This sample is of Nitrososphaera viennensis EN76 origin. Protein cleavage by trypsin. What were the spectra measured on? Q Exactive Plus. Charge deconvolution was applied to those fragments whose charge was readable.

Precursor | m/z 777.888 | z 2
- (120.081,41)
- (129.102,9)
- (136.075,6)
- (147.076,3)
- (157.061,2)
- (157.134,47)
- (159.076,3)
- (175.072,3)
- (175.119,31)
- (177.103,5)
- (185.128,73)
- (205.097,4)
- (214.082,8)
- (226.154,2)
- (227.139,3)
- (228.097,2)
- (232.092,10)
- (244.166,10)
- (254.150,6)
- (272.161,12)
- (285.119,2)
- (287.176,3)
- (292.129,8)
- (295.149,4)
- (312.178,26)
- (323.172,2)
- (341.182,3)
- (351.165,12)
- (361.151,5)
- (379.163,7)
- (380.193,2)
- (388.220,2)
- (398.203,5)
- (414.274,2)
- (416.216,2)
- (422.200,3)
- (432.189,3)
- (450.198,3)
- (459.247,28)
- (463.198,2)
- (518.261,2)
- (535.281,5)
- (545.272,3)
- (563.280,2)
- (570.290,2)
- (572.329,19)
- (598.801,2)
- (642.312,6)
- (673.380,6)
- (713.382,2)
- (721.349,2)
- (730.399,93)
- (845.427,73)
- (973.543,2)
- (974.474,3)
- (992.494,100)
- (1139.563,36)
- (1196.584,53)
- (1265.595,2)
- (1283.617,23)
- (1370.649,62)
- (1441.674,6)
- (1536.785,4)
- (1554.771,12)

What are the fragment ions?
[(175.119, "y1 +R"), (312.178, "y2 +H"), (459.247, "y3 +F"), (572.329, "y4 +L"), (673.380, "y5 +T"), (730.399, "y6 +G"), (845.427, "y7 +D"), (992.494, "y8 +F"), (1139.563, "y9 +F"), (570.290, "y9++"), (1196.584, "y10 +G"), (598.801, "y10++"), (1283.617, "y11 +S"), (642.312, "y11++"), (1370.649, "y12 +S"), (1441.674, "y13 +A"), (721.349, "y13++"), (185.128, "b2 +LA"), (272.161, "b3 +S"), (416.216, "b5 +SG"), (563.280, "b6 +F"), (295.149, "y2-NH3"), (254.150, "b3-H2O"), (341.182, "b4-H2O"), (398.203, "b5-H2O"), (545.272, "b6-H2O"), (157.134, "a2"), (244.166, "a3"), (388.220, "a5"), (1554.771, "precursor"), (147.076, "internal-SS-CO"), (157.061, "internal-SS-H2O"), (159.076, "internal-AS"), (175.072, "internal-SS"), (177.103, "internal-GF-CO"), (205.097, "internal-GF"), (214.082, "internal-SSG-H2O"), (232.092, "internal-SSG"), (292.129, "internal-SGF"), (379.163, "internal-SSGF"), (120.081, "F immonium")]

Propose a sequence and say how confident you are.
LASSGFFDGTLFHR (prob. 99%)

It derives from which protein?
peptidylprolyl isomerase (NVIE_002170, A0A060HGF4), residues 32 to 45.

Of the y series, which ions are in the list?
y1, y2, y3, y4, y5, y6, y7, y8, y9, y10, y11, y12 and y13.